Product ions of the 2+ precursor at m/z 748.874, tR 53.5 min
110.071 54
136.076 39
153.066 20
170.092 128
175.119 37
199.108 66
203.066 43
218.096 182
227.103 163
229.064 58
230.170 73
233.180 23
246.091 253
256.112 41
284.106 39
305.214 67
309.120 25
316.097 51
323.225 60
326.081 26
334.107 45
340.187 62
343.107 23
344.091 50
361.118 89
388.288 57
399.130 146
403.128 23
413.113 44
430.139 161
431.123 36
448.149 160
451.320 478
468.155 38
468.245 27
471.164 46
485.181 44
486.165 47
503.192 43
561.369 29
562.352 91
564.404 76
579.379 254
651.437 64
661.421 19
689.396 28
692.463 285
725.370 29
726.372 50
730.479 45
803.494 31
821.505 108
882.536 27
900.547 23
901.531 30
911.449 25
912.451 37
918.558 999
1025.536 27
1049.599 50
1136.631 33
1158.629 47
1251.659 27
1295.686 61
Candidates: {"NMDSMPELQK[+304.2071]": "99%"}
Molecular formula: C56[13C]7H106N14[15N]2O21S2
Share of listed intensity explained: 71%
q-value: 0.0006
Protein: Regulator of nonsense transcripts 1 (Upf1, A0A0U1RS25)
Taxon: Rattus norvegicus
Order not fixed by the main ion series: N1-M2
Assignments: 199.11 is internal PE-CO, 203.07 is internal DS, 218.10 is a2, 227.10 is internal PE, 229.06 is b2-NH3, 246.09 is b2, 305.21 is whole tag, 316.10 is internal MDS-H2O, 334.11 is internal MDS, 340.19 is internal PEL, 343.11 is b3-H2O, 344.09 is b3-NH3, 361.12 is b3, 430.14 is b4-H2O, 431.12 is b4-NH3, 448.15 is b4, 451.32 is y1, 468.25 is internal PELQ, 561.37 is y2-H2O, 562.35 is y2-NH3, 579.38 is y2, 692.46 is y3, 803.49 is y4-H2O, 821.51 is y4, 900.55 is y5-H2O, 901.53 is y5-NH3, 918.56 is y5, 1049.60 is y6, 1136.63 is y7, 1251.66 is y8

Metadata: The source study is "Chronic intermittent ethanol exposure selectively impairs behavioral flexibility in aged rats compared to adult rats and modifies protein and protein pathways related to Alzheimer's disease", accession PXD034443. Taxon: Rattus norvegicus. Experimental condition: material: hippocampus; time: young adult (8 weeks old at start); tmt mix: ethanol gavage and water gavage rats; fraction: 13. Protein cleavage by trypsin. Tandem mass spectra were obtained on Q Exactive HF.